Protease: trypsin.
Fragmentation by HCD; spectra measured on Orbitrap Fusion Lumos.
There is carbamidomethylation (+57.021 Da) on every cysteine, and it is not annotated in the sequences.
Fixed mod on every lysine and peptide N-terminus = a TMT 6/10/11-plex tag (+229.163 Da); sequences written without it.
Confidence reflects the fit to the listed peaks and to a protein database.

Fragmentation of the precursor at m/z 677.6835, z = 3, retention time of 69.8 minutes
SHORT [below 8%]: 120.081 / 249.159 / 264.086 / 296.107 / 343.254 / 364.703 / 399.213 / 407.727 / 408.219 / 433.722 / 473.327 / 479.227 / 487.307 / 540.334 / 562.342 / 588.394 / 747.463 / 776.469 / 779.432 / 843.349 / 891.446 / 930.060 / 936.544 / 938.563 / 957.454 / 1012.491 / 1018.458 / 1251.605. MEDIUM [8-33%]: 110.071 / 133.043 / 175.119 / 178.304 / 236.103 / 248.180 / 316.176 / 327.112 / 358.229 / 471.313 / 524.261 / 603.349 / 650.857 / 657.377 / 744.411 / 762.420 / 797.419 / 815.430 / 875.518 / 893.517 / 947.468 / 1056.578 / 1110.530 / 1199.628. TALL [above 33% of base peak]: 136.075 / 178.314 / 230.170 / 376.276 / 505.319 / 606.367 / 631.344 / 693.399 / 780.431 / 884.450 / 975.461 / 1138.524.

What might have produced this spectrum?
#1 QLCPSCYLSSTEK (high)

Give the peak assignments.
- immonium C(cam), 133.04
- immonium Y, 136.08
- intact tag, 230.17
- b1, 358.23
- y1, 376.28
- b2, 471.31
- y2-H2O, 487.31
- y2, 505.32
- a3, 603.35
- y3, 606.37
- b3, 631.34
- y4, 693.40
- y5-H2O, 762.42
- y5, 780.43
- b5-H2O, 797.42
- b5, 815.43
- y6, 893.52
- a6, 947.47
- b6-H2O, 957.45
- b6, 975.46
- y7, 1056.58
- a7, 1110.53
- b7, 1138.52
- b8, 1251.61

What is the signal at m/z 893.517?
m/z 893.517 corresponds to y6, i.e. the last 6 residues (LSSTEK), charge 1+.